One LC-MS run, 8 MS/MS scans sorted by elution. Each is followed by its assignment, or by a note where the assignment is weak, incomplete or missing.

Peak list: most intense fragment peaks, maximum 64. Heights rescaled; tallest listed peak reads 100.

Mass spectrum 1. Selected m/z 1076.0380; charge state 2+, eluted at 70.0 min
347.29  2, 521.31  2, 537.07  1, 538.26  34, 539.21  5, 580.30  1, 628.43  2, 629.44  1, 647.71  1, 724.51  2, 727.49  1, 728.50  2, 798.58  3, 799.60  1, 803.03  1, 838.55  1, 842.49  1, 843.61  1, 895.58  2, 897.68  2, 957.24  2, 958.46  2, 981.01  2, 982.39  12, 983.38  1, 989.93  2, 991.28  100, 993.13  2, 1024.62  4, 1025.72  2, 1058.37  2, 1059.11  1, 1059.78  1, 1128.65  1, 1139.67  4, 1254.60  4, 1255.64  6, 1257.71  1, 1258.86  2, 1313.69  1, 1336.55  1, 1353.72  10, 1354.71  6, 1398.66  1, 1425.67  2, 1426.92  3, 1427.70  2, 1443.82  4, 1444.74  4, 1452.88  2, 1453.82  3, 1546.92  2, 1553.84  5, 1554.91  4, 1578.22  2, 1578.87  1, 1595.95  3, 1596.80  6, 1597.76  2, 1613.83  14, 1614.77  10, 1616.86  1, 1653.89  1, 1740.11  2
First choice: GIPGSSVTVVDDEGNSVPANTK[Label:13C(6)15N(2)], probability 0.99
Matched intensity: 74%
Species: Staphylococcus aureus
Fragment ions:
538.26  y5
539.21  y5 iso1
798.58  b9
799.60  b9 iso1
982.39  y20-H2O^2
991.28  y20^2
1024.62  y10
1025.72  y10 iso1
1139.67  y11
1254.60  y12
1353.72  y13
1354.71  y13 iso1
1553.84  y15
1554.91  y15 iso1
1595.95  b17-H2O
1596.80  b17-NH3
1597.76  b17-NH3 iso1
1613.83  b17
1614.77  b17 iso1
1740.11  y17

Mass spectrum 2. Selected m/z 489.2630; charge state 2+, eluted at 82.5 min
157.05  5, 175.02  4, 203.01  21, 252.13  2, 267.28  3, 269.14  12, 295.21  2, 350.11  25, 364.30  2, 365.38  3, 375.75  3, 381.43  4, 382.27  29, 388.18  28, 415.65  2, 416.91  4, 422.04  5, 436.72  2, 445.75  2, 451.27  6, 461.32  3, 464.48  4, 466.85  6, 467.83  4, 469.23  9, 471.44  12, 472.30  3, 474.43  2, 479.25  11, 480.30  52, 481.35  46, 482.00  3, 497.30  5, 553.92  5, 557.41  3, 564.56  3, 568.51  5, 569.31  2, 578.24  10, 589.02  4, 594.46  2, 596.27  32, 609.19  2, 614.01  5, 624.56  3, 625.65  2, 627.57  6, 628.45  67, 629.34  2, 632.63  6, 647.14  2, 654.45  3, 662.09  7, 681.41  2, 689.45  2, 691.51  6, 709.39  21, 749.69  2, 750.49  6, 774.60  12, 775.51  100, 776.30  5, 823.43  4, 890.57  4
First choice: SDFFVINK[Label:13C(6)15N(2)], probability 0.99
Matched intensity: 74%
Species: Staphylococcus aureus
Fragment ions:
175.02  a2
203.01  b2
252.13  y2-NH3
269.14  y2
350.11  b3
364.30  y3-H2O
382.27  y3
388.18  y6^2
469.23  a4
479.25  b4-H2O
480.30  precursor-H2O^2
481.35  y4
497.30  b4
578.24  b5-H2O
596.27  b5
628.45  y5
629.34  y5 iso1
681.41  a6
709.39  b6
775.51  y6
823.43  b7
890.57  y7

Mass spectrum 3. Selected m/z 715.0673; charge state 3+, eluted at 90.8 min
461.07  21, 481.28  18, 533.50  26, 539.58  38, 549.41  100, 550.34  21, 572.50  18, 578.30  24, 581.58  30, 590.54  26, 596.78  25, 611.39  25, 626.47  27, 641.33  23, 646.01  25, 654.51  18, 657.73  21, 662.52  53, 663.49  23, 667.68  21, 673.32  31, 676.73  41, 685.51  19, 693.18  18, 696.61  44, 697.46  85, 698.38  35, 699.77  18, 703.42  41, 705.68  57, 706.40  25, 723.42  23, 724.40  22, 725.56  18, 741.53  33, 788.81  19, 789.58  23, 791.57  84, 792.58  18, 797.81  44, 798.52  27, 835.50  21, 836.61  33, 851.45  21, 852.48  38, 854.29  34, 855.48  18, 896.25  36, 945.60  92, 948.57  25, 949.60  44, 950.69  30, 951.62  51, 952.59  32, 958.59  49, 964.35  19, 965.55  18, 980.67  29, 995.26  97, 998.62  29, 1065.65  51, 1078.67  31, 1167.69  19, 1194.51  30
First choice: K[Label:13C(6)15N(2)]K[Label:13C(6)15N(2)]DALTYIENC[Carbamidomethyl]ELPVVVK[Label:13C(6)15N(2)], probability 0.99
Matched intensity: 45%
Species: Staphylococcus aureus
Fragment ions:
533.50  y9^2
549.41  y5
550.34  y5 iso1
572.50  b5
596.78  b10^2
654.51  y11^2
662.52  y6
663.49  y6 iso1
741.53  b12^2
791.57  y7
792.58  y7 iso1
797.81  b13^2
836.61  b7
896.25  b15^2
945.60  b16^2
949.60  b8
950.69  b8 iso1
951.62  y8
952.59  y8 iso1
995.26  b17^2
1065.65  y9
1078.67  b9

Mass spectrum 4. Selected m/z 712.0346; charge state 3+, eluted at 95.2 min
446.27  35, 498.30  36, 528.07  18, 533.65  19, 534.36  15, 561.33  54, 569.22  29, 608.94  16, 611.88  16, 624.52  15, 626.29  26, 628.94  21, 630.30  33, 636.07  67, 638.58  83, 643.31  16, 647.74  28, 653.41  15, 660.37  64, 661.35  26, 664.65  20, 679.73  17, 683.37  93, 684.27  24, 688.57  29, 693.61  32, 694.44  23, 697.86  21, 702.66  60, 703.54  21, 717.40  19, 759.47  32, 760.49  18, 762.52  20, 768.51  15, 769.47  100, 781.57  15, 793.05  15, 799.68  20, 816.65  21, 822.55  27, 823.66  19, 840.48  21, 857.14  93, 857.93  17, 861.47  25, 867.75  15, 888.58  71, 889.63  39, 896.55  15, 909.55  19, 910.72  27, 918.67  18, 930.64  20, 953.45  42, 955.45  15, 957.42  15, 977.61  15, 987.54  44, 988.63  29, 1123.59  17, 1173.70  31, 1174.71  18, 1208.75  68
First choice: DIPGSHVVIFNDAPSDTTIK[Label:13C(6)15N(2)], probability 0.75
Fragment ions:
533.65  b10^2
608.94  y11^2
636.07  y18^3
647.74  b12^2
683.37  b13^2
769.47  y7
840.48  y8
918.67  b9
953.45  y18^2
955.45  y9

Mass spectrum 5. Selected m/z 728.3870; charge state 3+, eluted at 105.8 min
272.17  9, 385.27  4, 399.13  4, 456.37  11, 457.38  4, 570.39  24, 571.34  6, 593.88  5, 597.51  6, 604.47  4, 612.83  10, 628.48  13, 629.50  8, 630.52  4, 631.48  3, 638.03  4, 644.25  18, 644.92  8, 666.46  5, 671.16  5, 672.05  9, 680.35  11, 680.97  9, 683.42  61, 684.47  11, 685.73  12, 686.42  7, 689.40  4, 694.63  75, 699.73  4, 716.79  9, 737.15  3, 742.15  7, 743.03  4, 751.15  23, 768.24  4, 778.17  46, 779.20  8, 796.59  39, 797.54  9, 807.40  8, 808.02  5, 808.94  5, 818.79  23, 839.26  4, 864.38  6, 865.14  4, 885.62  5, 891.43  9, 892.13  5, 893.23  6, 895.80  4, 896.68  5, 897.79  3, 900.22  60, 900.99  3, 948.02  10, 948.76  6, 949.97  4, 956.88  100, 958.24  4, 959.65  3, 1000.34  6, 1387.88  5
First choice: DGVIYTHPINNYILNGITR[Label:13C(6)15N(4)], probability 0.99
Matched intensity: 64%
Species: Staphylococcus aureus
Fragment ions:
272.17  b3
385.27  b4
456.37  y4
457.38  y4 iso1
570.39  y5
571.34  y5 iso1
612.83  b11^2
666.46  y6-NH3
683.42  y6
684.47  y6 iso1
685.73  b12-H2O^2 or b12-NH3^2
694.63  b12^2
751.15  b13^2
796.59  y7
797.54  y7 iso1
807.40  b14^2
818.79  y14^2
891.43  y15-NH3^2 or y15-H2O^2
893.23  b16^2
900.22  y15^2
956.88  y16^2
959.65  y8

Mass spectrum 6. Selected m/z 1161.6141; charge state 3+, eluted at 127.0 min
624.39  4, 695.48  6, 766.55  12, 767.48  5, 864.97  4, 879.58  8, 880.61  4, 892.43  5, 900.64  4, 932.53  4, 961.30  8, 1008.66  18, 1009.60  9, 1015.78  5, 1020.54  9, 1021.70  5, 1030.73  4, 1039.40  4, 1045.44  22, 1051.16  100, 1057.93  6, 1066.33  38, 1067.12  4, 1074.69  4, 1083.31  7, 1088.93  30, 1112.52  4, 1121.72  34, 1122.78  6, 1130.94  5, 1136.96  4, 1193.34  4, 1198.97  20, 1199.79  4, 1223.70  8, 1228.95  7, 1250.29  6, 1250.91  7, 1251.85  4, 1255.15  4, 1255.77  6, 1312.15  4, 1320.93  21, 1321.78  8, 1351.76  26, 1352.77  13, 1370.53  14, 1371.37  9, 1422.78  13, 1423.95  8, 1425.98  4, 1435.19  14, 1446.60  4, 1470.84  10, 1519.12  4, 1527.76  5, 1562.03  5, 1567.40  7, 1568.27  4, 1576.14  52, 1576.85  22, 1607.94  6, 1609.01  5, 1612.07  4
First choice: FALPNAEVMIHQPLGGAQGQATEIEIAANHILK with an M+1 precursor, probability 0.45; else FALPNAEVMIHQ[Deamidated]PLGGAQGQATEIEIAANHILK, probability 0.25; else FALPNAEVMIHQPLGGAQ[Deamidated]GQATEIEIAANHILK, probability 0.05; else FALPNAEVMIHQPLGGAQGQATEIEIAAN[Deamidated]HILK, probability 0.05
Fragment ions (best match):
624.39  y5
695.48  y6
766.55  y7
767.48  y7 iso1
879.58  y8
880.61  y8 iso1
932.53  y18^2
961.30  y19^2
1008.66  y9
1009.60  y9 iso1
1030.73  b20^2
1051.16  y30^3
1066.33  y21^2 or b21^2
1088.93  y31^3
1121.72  y10
1122.78  y10 iso1
1198.97  y23^2
1223.70  b11
1250.91  y11
1251.85  y11 iso1
1255.15  y24^2
1320.93  y25^2
1351.76  b12 or y12
1370.53  y26^2
1422.78  y13
1423.95  y13 iso1
1435.19  y27^2
1576.14  y30^2
1607.94  y15
1609.01  y15 iso1
1612.07  b31^2

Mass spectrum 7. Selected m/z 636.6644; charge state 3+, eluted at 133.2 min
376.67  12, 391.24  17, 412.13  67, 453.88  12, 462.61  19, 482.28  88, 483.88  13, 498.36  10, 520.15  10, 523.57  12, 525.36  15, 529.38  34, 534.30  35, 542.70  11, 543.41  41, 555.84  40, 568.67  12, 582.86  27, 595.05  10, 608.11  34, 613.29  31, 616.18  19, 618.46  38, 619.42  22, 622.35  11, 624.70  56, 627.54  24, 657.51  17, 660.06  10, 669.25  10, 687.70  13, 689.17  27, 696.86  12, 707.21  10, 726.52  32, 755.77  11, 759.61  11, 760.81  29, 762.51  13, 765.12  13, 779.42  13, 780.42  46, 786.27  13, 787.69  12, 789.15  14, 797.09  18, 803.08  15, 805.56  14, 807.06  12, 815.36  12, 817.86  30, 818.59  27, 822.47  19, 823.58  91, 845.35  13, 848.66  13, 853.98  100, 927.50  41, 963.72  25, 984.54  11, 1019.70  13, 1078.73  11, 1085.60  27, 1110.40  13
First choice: TR[Label:13C(6)15N(4)]YDSFFGTPLDSLLR[Label:13C(6)15N(4)], probability 0.99
Matched intensity: 28%
Species: Staphylococcus aureus
Fragment ions:
498.36  y4
534.30  b9-H2O^2
543.41  b9^2
582.86  b10-H2O^2
613.29  y5
726.52  y6
780.42  b6
797.09  b14-H2O^2
805.56  y7-H2O
823.58  y7
927.50  b7
984.54  b8
1085.60  b9

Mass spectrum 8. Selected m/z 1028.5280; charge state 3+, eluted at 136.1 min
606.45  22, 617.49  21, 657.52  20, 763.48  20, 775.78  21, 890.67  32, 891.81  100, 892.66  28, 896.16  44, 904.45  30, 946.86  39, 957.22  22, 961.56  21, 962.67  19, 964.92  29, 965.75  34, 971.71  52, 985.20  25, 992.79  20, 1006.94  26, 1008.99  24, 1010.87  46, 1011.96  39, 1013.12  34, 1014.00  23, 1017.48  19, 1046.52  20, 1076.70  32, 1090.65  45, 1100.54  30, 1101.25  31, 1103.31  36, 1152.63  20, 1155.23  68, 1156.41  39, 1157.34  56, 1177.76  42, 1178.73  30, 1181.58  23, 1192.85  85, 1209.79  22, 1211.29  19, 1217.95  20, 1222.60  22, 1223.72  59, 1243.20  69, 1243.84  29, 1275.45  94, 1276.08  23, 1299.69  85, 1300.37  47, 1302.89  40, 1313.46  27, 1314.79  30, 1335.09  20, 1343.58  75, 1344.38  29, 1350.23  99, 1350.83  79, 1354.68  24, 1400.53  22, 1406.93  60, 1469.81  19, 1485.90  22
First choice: TALLK[Label:13C(6)15N(2)]DNDIYFPEELK[Label:13C(6)15N(2)]SAEDQLFTMK[Label:13C(6)15N(2)], probability 0.90
Matched intensity: 30%
Species: Staphylococcus aureus
Fragment ions:
657.52  y11^2
775.78  y6
890.67  y7
891.81  y15^2
896.16  y22^3
992.79  b9
1046.52  y17^2
1090.65  y9
1103.31  y18^2
1155.23  b20^2
1177.76  y10
1178.73  y10 iso1
1217.95  y20^2
1275.45  y21^2
1276.08  b22^2
1302.89  b11
1343.58  y22^2

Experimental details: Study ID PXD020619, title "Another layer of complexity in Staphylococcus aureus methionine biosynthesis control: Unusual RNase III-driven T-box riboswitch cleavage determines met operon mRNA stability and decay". Derived from Staphylococcus aureus subsp. aureus str. Newman. The protease used was trypsin. Fragmentation method: CID. Low-resolution MS/MS; allow 0.5 m/z on fragment masses.